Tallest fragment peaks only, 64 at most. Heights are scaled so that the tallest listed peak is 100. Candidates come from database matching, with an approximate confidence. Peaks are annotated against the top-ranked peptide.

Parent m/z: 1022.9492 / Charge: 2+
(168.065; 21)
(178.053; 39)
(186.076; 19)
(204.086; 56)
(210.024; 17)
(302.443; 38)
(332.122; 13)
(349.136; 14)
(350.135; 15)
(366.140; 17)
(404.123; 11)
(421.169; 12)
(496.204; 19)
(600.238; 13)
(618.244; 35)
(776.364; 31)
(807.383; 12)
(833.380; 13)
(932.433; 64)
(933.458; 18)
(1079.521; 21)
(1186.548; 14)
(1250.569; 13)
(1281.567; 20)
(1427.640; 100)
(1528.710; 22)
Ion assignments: 349.14 is y4, 496.20 is y5, 1186.55 is y12, 1427.64 is y15, 1528.71 is y16, 618.24 is b6, 600.24 is b6-H2O, 350.14 is int DYA, 421.17 is int FSDA
Peptide: ADIGC[Carbamidomethyl]TPGSGKDYAGVFSDAG
P(correct): 90%
Not ruled out: nothing close
PTMs: carbamidomethylation on C5
Monoisotopic mass: 2043.8844 Da
Precursor error: -0.3 ppm
Explained intensity: 37%
Bonds covered: 5 of 20
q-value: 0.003
Species: Homo sapiens
Precursor neutral mass: 2043.884 Da
Peptide ends: one end was not made by the enzyme

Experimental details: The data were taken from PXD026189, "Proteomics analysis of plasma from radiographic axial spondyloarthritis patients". organism=Homo sapiens. The peptides result from digestion with trypsin. The instrument was Q Exactive HF.